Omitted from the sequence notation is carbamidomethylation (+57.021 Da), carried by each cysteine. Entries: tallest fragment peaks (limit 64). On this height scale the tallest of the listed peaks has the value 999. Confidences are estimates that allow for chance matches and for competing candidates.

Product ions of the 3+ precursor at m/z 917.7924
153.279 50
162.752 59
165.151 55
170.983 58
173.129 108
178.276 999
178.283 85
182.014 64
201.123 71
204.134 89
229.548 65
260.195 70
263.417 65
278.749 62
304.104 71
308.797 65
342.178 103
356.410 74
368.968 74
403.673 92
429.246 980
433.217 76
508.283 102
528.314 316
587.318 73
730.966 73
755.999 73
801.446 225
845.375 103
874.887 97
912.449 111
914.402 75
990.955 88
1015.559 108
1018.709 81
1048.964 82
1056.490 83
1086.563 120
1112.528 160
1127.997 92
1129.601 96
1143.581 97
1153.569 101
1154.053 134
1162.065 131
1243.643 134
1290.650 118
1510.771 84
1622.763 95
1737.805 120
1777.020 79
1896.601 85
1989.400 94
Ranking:
#1 GDIVRMLETAGFSMNNPYNIVPQGK	good, 90%
Theoretical neutral mass: 2750.3520 Da; Share of listed intensity explained: 38%; Bond coverage: 9 of 24; Protein: Structural maintenance of chromosomes protein 3 (SMC3, P47037); Precursor neutral mass: 2750.355 Da
Annotated peaks:
y2: 204.134
y4: 429.246
y5: 528.314
y9: 1015.559
y9²⁺: 508.283
y10: 1129.601
y11: 1243.643
b10: 1086.563
b11: 1143.581
b12: 1290.650
b15: 1622.763
b20²⁺: 1112.528
b21²⁺: 1162.065
internal PYNIV: 587.318

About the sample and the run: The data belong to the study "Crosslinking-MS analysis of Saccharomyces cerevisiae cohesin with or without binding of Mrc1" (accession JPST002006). Origin (species): Saccharomyces cerevisiae. The sample: material: purified proteins (cohesin, Tof1-Csm3, Chl1); treatment: with Mrc1; extract: size exclusion chromatography crosslink enrichment; fraction: SEC fraction 7. The proteins underwent trypsin digestion. What were the spectra measured on? Orbitrap Fusion Lumos.